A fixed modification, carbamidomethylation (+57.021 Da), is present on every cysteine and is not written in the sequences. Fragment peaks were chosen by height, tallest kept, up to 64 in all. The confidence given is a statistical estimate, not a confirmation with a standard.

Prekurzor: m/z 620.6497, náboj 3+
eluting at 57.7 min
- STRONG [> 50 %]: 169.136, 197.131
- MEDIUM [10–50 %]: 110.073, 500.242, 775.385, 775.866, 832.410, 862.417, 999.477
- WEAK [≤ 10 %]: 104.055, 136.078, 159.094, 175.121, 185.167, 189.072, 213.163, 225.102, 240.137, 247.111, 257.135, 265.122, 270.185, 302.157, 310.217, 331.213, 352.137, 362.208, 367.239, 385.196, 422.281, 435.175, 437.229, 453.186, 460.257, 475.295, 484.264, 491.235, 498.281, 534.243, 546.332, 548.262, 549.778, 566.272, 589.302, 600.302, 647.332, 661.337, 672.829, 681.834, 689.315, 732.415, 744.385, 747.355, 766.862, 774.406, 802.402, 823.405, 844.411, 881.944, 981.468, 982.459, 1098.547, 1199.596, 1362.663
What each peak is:
  175.121 y1 +R
  331.213 y3 +GV
  460.257 y4 +E
  589.302 y5 +E
  775.385 y6 +W
  862.417 y7 +S
  999.477 y8 +H
  500.242 y8++
  1098.547 y9 +V
  549.778 y9++
  1199.596 y10 +T
  600.302 y10++
  1362.663 y11 +Y
  681.834 y11++
  747.355 y12++ +M
  775.866 y13++ +G
  832.410 y14++ +L
  881.944 y15++ +V
  197.131 b2 +PV
  310.217 b3 +L
  367.239 b4 +G
  498.281 b5 +M
  844.411 y7-H2O
  981.468 y8-H2O
  982.459 y8-NH3
  491.235 y8-H2O++
  672.829 y11-H2O++
  766.862 y13-H2O++
  823.405 y14-H2O++
  744.385 b7-H2O
  169.136 a2
  185.167 int. VL-CO
  189.072 int. GM
  213.163 int. VL
  225.102 int. HS
  247.111 int. YT-H2O
  265.122 int. YT
  270.185 int. VLG
  302.157 int. LGM
  352.137 int. GMY
  453.186 int. GMYT
  104.055 imm(M)
  110.073 imm(H)
  136.078 imm(Y)
  159.094 imm(W)
What it could be:
  PVLGMYTVHSWEEGVR, probability 0.99
Molecular formula: C84H126N22O24S; Monoisotopic mass: 1858.9036 Da; Bonds covered: 14 of 15; Cleavage: one end was not made by the enzyme; Stretches of unproven order: G14-V15

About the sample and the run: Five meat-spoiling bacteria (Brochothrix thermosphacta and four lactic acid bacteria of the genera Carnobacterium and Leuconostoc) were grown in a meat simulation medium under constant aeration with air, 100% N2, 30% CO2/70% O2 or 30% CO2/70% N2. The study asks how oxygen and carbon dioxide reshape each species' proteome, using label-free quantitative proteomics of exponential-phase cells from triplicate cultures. Recorded for this sample: material: bacterial cells; medium: meat simulation medium; time: exponential growth phase. Protein digestion was performed with trypsin. Note that the data were acquired on Q Exactive HF-X with HCD fragmentation.